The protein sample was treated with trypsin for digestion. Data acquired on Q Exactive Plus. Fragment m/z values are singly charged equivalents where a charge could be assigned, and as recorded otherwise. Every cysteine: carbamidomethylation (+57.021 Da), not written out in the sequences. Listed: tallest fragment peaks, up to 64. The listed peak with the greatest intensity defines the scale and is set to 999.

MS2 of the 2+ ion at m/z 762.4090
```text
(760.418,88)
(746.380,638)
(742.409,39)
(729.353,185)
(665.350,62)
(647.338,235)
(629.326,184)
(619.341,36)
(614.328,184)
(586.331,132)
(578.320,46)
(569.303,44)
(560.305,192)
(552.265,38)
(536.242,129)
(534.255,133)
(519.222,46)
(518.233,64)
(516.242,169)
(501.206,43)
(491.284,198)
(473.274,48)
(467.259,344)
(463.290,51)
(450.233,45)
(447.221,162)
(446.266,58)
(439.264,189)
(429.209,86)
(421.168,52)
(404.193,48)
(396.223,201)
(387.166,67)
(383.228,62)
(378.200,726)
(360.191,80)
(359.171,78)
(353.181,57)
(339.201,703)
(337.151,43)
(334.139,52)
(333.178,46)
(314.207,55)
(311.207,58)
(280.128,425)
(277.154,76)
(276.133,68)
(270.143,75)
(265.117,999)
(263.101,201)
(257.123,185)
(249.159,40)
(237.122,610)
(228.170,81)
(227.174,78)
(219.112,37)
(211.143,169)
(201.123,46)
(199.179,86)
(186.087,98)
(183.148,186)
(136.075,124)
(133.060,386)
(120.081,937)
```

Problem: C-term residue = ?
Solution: Asparagine (N).

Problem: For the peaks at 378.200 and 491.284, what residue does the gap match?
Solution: Spacing 113.084 -> leucine or isoleucine (L/I), residue mass 113.084.

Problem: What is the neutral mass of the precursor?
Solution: 1522.803 Da, which is the difference m/z − 1.00728 multiplied by 2.

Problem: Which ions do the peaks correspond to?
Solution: 133.060 = y1; 280.128 = y2; 536.242 = y5; 746.380 = y7; 265.117 = b2; 378.200 = b3; 491.284 = b4; 578.320 = b5; 665.350 = b6; 263.101 = y2-NH3; 334.139 = y3-NH3; 519.222 = y5-NH3; 729.353 = y7-NH3; 360.191 = b3-H2O; 473.274 = b4-H2O; 560.305 = b5-H2O; 647.338 = b6-H2O; 760.418 = b7-H2O; 237.122 = a2; 463.290 = a4; 183.148 = internal IP-CO; 186.087 = internal QG; 199.179 = internal LI-CO; 201.123 = internal IS; 211.143 = internal IP; 219.112 = internal AF; 227.174 = internal LI; 249.159 = internal YL-CO; 257.123 = internal QGA; 276.133 = internal GAF; 277.154 = internal YL; 314.207 = internal LIS; 339.201 = internal PLQ; 396.223 = internal PLQG; 404.193 = internal QGAF; 467.259 = internal PLQGA; 614.328 = internal PLQGAF; 120.081 = F immonium; 136.075 = Y immonium

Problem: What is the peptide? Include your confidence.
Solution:
1. TYLISSIPLQGAFN | 0.99

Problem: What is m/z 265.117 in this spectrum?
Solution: Identity of m/z 265.117: b2 - the first 2 residues (TY), charge 1+.